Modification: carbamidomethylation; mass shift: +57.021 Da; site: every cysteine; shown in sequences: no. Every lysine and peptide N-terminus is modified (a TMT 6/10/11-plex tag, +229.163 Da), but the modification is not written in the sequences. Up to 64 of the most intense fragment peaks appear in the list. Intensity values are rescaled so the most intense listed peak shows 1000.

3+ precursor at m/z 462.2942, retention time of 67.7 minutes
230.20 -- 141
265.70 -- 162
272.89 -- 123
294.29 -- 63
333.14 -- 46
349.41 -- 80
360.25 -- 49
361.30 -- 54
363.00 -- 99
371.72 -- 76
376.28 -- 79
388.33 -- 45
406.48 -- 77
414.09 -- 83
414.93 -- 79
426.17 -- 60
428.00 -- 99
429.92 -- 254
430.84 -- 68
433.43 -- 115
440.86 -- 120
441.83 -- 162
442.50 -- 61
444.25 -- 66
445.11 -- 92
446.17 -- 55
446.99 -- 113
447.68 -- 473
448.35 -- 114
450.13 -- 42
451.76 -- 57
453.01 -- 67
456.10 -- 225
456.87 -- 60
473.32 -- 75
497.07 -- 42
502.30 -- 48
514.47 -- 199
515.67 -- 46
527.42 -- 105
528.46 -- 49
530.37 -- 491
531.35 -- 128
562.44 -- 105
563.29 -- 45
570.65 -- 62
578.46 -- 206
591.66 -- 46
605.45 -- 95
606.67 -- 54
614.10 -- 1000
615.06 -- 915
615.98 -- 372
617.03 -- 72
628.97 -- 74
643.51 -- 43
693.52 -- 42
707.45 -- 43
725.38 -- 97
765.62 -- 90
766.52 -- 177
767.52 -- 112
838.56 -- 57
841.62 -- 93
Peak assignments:
  265.70 y3^2+
  272.89 b3^2+
  360.25 a2
  371.72 b5^2+
  376.28 y1
  388.33 b2
  433.43 y2
  530.37 y3
  531.35 y3 13C
  643.51 y4
  841.62 y6
Suggested sequence: TGRPTLPGK (99%)
Modifications: only the fixed ones | Formula: C56[13C]8H111N15[15N]2O16 | Precursor mass error: +0.3 ppm | Cleavages seen: 6 of 8 | Source protein: Protein TASOR 2 (TASOR2, Q5VWN6) | Organism: Homo sapiens | Observed mass: 1383.861 Da

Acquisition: The sample material stems from Homo sapiens. The digesting enzyme was trypsin. Recorded with CID fragmentation (instrument: Orbitrap Fusion). Fragment tolerance: 0.5 m/z.